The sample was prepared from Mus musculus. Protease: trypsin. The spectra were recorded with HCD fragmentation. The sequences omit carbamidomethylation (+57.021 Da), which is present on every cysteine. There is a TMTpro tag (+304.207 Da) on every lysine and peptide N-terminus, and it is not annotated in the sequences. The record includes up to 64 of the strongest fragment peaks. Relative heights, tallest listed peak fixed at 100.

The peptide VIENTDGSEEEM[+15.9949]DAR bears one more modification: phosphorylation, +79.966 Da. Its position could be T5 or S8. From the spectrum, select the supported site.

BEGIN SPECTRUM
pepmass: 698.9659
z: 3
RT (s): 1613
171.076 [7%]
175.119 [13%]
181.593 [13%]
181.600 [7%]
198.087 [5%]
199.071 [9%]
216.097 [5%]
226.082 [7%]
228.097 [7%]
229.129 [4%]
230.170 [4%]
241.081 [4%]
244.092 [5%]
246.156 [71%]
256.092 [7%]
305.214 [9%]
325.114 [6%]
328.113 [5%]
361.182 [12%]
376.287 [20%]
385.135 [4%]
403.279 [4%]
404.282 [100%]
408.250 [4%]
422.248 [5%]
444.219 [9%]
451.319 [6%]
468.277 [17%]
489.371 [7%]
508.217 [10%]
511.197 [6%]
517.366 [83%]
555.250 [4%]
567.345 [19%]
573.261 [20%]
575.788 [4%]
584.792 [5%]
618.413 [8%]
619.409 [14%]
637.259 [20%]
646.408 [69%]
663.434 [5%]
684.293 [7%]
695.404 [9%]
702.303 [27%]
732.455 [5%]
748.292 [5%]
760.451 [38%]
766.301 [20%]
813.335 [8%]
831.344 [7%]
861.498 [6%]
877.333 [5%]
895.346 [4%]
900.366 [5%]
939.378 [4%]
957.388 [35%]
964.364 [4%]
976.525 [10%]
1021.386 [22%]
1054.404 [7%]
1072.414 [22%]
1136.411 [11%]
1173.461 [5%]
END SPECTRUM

A modification at S8 accounts for b5 at 861.498 and b6 at 976.525, whereas one at T5 does not. The modification is placed on S8, which gives VIENTDGS[+79.9663]EEEM[+15.9949]DAR.

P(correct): 0.99
Marked peaks: y1 (175.119) | internal NT-H2O (198.087) | internal NT (216.097) | internal EN-H2O (226.082) | y2-NH3 (229.129) | internal EN (244.092) | y2 (246.156) | tag ion (305.214) | y3 (361.182) | a1 (376.287) | b1 (404.282) | y4-CH4SO (444.219) | a2 (489.371) | y4 (508.217) | y9-H3PO4++ (511.197) | b2 (517.366) | y5-CH4SO (573.261) | a3 (618.413) | y5 (637.259) | b3 (646.408) | y6-CH4SO (702.303) | a4 (732.455) | y6-H2O (748.292) | b4 (760.451) | y6 (766.301) | y7-CH4SO (831.344) | b5 (861.498) | y7-H2O (877.333) | y7 (895.346) | y8-H3PO4 (964.364) | b6 (976.525) | y9-H3PO4 (1021.386) | y10-H3PO4 (1136.411)